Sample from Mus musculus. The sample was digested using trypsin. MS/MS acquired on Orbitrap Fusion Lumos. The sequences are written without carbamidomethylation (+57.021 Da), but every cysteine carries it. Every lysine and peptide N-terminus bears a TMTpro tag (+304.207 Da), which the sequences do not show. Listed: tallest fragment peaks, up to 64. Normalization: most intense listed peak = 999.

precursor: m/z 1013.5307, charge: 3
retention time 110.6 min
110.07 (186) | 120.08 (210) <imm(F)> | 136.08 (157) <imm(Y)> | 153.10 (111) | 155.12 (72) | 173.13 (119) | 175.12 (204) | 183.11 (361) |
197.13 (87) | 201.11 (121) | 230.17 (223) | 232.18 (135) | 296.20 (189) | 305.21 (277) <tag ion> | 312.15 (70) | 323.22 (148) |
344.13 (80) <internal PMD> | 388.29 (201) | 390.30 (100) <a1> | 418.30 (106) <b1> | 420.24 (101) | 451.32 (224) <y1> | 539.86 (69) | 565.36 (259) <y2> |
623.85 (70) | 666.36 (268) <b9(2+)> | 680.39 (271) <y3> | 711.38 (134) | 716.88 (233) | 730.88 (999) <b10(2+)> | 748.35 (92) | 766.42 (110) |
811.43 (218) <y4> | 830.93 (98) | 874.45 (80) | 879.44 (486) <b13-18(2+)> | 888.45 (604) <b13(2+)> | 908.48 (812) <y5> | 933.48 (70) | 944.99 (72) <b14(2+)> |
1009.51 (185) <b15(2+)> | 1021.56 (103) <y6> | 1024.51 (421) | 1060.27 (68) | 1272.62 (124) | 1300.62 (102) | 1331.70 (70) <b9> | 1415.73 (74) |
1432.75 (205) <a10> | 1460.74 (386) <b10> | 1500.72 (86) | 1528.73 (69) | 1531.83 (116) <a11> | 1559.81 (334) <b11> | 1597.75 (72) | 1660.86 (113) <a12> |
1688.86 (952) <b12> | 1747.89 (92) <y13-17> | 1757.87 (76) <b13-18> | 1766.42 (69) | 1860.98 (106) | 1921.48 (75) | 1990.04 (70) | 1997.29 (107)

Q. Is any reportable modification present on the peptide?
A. Negative.

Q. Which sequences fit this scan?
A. IREYFGGFGEVESIELPMDNK (confidence 99%)

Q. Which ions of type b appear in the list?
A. b1, b9, b10, b11, b12, b13, b14 and b15.

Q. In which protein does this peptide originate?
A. Heterogeneous nuclear ribonucleoprotein D0 (Hnrnpd, Q60668), residues 198 to 218.

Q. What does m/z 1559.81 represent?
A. The peak at m/z 1559.81 is b11: the first 11 residues (IREYFGGFGEV), charge 1+.